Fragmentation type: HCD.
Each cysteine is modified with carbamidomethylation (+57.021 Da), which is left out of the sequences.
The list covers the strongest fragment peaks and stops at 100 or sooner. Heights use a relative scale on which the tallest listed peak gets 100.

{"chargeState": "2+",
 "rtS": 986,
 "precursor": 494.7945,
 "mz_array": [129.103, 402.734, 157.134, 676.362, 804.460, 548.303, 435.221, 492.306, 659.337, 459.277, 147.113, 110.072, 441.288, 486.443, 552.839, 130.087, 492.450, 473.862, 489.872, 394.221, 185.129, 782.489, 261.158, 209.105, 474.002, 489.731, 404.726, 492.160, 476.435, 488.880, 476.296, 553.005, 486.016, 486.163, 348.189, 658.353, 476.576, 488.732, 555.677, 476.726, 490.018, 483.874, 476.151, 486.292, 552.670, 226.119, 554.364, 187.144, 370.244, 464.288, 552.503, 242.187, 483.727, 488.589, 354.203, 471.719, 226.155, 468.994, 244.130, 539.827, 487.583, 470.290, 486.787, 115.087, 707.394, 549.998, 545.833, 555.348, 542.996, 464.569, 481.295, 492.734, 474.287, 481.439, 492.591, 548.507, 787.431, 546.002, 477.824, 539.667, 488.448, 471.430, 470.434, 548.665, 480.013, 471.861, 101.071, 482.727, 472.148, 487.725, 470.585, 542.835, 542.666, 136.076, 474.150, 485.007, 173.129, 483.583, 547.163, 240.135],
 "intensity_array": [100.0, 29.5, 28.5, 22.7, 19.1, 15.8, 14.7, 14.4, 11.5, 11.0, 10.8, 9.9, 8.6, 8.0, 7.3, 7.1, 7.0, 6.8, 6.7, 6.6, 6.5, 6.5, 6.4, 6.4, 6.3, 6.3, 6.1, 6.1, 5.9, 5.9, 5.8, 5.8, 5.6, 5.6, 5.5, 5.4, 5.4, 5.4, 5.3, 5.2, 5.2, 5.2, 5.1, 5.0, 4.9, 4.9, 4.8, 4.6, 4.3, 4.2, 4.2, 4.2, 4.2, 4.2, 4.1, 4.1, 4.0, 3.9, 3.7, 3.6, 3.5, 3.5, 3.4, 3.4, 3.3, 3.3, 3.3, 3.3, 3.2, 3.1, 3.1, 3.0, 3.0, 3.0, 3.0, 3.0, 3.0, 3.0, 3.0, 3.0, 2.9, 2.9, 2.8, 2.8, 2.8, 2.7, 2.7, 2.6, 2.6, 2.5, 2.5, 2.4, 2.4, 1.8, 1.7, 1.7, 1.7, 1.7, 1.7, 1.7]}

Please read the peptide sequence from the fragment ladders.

Converting the precursor at m/z 494.7945 (2+) to neutral mass gives 987.574 Da.

y series, reading in from the C-terminus, initial value water plus a proton (19.018):
y1 147.113: +128.095 = K
y2 261.158: +114.045 = N
y3 348.189: +87.031 = S
y4 435.221: +87.032 = S
y5 548.303: +113.082 = L/I
y6 676.362: +128.059 = Q
y7 804.460: +128.098 = K
Going from the last y ion to the whole peptide (MH+): 184.12 = a gap (could be A + L/I, in either order)

The b series goes from the N-terminus, and its starting value is a proton (1.007):
b2 185.129: +184.122 = a gap (could be A + L/I, in either order)
b4 441.288: +256.159 = a gap (could be K + Q, in either order)
b5 554.364: +113.076 = L/I

From these steps alone: [184.122 Da]KQLSSNK. Each L may be isoleucine.

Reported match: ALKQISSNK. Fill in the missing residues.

184.122 Da is AL, whose residues add up to 184.121.
The peptide's calculated mass is 987.571 Da.

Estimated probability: 0.99
Fragment assignments:
101.071  Q immonium
129.103  y1-H2O
130.087  y1-NH3
147.113  y1
157.134  a2
185.129  b2
244.130  y2-NH3
261.158  y2
348.189  y3
370.244  int LKQ
394.221  y7-NH3^2+
402.734  y7^2+
435.221  y4
441.288  b4
459.277  y8^2+
548.303  y5
554.364  b5
658.353  y6-H2O
659.337  y6-NH3
676.362  y6
787.431  y7-NH3
804.460  y7